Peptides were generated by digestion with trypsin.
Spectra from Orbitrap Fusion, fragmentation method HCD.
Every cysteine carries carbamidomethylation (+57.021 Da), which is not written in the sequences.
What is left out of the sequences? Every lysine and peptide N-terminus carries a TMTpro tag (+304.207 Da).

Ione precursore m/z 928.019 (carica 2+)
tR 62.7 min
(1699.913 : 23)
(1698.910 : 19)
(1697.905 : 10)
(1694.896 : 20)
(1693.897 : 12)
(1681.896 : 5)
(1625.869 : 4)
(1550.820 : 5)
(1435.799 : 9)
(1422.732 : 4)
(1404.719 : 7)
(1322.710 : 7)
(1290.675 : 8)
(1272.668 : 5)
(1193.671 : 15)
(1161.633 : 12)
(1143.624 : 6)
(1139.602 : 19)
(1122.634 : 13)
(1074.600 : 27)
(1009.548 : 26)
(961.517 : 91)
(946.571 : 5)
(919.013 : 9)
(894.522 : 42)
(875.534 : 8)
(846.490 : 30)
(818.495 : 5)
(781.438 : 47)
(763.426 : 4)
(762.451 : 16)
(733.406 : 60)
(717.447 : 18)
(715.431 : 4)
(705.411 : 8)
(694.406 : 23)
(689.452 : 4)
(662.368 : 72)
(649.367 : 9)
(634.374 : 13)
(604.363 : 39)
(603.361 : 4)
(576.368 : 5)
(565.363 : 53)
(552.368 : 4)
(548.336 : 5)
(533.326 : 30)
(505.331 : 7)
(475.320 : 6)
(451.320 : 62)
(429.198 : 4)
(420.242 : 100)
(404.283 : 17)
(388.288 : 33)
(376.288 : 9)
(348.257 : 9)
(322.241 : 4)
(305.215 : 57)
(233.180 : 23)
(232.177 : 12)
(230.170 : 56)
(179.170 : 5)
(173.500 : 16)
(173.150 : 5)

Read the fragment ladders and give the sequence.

The precursor has m/z 928.019 and charge 2+, which gives a neutral mass of 1854.023 Da.

The y-ion series, read from the C-terminus, with a start of 19.018 (water plus a proton):
y1 451.320: +432.302 = K(+304.21)
y2 565.363: +114.043 = N
y3 694.406: +129.043 = E
y4 781.438: +87.032 = S
y5 894.522: +113.084 = L/I
y6 1009.548: +115.026 = D
y7 1122.634: +113.086 = L/I
y8 1193.671: +71.037 = A
y9 1322.710: +129.039 = E
y10 1435.799: +113.089 = L/I
Last y ion to MH+: 419.23 = D with the terminal +304.21

The b series is read from the N-terminus and starts from a proton (1.007):
b1 420.242: +419.235 = D with the terminal +304.21
b2 533.326: +113.084 = L/I
b3 662.368: +129.042 = E
b4 733.406: +71.038 = A
b5 846.490: +113.084 = L/I
b6 961.517: +115.027 = D
b7 1074.600: +113.083 = L/I
b8 1161.633: +87.033 = S
b9 1290.675: +129.042 = E
b10 1404.719: +114.044 = N
From the final b ion to the whole peptide (MH+ minus water): 432.30 = K(+304.21)

DLEALDLSENK matches; calculated mass 1854.023 Da. Note that the steps do not separate L from I.

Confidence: 99%
Identified fragments: {"cleaved tag": 305.215, "b1": 420.242, "internal EALD": 429.198, "y1": 451.320, "a2": 505.331, "b2": 533.326, "y2-NH3": 548.336, "y2": 565.363, "a3": 634.374, "b3": 662.368, "y3": 694.406, "a4": 705.411, "b4": 733.406, "y4-H2O": 763.426, "y4": 781.438, "a5": 818.495, "b5": 846.490, "y5": 894.522, "prec-H2O^2": 919.013, "b6": 961.517, "y6": 1009.548, "b7": 1074.600, "y7": 1122.634, "b8-H2O": 1143.624, "b8": 1161.633, "y8": 1193.671, "b9-H2O": 1272.668, "b9": 1290.675, "y9": 1322.710, "b10": 1404.719, "y10": 1435.799}